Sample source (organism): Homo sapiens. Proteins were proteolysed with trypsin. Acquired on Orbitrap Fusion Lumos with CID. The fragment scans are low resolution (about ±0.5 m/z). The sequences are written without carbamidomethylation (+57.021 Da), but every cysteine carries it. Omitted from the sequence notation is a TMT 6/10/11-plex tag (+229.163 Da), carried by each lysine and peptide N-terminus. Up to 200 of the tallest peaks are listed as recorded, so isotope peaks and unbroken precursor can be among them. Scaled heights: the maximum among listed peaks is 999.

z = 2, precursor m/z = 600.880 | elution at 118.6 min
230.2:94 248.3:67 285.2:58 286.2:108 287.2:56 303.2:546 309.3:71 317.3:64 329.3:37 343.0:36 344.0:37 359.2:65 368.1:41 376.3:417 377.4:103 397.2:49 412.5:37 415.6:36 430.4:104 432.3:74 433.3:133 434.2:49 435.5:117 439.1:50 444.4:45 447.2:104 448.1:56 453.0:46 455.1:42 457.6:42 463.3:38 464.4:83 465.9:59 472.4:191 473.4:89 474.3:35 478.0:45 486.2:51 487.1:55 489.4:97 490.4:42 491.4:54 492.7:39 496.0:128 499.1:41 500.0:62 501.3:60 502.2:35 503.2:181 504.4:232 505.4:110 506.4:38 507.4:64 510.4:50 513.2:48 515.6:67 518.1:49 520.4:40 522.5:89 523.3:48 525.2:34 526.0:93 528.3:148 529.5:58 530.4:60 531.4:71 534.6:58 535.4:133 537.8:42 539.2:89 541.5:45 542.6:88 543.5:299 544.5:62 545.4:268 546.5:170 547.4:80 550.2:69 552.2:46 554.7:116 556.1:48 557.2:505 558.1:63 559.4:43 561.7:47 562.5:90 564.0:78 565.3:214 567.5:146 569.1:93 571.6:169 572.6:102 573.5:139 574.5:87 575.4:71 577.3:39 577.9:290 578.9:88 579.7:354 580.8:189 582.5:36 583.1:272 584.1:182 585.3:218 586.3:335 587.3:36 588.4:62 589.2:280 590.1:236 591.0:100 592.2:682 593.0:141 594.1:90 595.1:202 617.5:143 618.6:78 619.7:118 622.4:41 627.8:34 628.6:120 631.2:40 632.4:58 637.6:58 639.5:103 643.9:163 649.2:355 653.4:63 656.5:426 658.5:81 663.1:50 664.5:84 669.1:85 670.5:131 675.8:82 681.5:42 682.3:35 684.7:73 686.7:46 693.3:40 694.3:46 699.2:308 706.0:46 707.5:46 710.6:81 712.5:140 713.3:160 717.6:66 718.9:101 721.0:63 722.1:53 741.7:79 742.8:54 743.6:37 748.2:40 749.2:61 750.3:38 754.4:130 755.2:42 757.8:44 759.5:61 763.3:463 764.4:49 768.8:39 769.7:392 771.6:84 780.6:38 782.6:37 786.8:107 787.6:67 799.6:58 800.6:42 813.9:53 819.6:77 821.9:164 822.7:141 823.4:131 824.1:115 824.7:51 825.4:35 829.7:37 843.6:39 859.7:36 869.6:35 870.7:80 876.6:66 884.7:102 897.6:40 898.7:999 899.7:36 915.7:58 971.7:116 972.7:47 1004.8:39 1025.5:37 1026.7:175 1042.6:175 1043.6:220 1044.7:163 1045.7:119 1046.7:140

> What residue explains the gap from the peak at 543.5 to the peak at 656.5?
The spacing of 113.0 matches leucine or isoleucine (L/I), whose residue mass is 113.1.

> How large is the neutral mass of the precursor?
Result 1199.745 Da; calc: (m/z − 1.00728) × 2.

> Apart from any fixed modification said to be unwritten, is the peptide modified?
None to report.

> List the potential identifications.
* SLLLLEQR (confidence 99%)

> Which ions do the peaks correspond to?
| m/z | ion |
|---|---|
| 303.2 | y(2)+ |
| 432.3 | y(3)+ |
| 545.4 | y(4)+ |
| 658.5 | y(5)+ |
| 771.6 | y(6)+ |
| 884.7 | y(7)+ |
| 317.3 | b(1)+ |
| 430.4 | b(2)+ |
| 543.5 | b(3)+ |
| 656.5 | b(4)+ |
| 769.7 | b(5)+ |
| 898.7 | b(6)+ |
| 1026.7 | b(7)+ |
| 286.2 | y(2)-NH3+ |
| 528.3 | y(4)-NH3+ |
| 592.2 | precursor-H2O++ |
| 529.5 | y(4)-NH3+ isotope |
| 544.5 | b(3)+ isotope |
| 899.7 | b(6)+ isotope |

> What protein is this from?
DNA repair-scaffolding protein (SPIDR, Q14159), residues 662 to 669.